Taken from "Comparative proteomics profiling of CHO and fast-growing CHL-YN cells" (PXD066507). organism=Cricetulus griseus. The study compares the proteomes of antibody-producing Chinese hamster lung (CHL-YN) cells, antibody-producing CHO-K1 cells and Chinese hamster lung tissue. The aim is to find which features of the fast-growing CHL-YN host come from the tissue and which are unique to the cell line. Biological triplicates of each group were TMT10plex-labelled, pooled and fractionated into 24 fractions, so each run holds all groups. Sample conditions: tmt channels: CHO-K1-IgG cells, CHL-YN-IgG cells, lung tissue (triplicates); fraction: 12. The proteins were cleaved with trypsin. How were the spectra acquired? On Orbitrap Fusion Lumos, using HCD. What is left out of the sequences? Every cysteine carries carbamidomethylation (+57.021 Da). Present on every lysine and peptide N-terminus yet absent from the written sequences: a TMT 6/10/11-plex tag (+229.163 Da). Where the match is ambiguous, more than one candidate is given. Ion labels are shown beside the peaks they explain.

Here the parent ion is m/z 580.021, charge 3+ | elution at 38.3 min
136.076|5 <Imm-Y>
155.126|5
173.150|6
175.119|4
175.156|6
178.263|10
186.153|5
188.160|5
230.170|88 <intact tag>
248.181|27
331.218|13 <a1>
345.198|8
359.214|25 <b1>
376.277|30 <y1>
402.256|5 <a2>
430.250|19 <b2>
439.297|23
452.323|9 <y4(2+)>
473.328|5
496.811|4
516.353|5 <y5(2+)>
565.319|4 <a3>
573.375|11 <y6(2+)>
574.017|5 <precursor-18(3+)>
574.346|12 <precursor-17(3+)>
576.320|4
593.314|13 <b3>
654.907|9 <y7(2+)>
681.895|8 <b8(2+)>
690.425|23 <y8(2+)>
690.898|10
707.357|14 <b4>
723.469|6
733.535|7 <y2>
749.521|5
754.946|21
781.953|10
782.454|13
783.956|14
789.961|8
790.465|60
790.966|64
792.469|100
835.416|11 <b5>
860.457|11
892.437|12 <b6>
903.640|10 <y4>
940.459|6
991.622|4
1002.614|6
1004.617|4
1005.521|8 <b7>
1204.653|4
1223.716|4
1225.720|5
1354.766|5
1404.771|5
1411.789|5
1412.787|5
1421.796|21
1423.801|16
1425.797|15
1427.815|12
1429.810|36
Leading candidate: EAYNQGLKK (confident, 99%)
Formula: C70[13C]12H135N16[15N]3O21; Calculated mass: 1737.0394 Da; Matched intensity: 37%; Observed mass: 1737.041 Da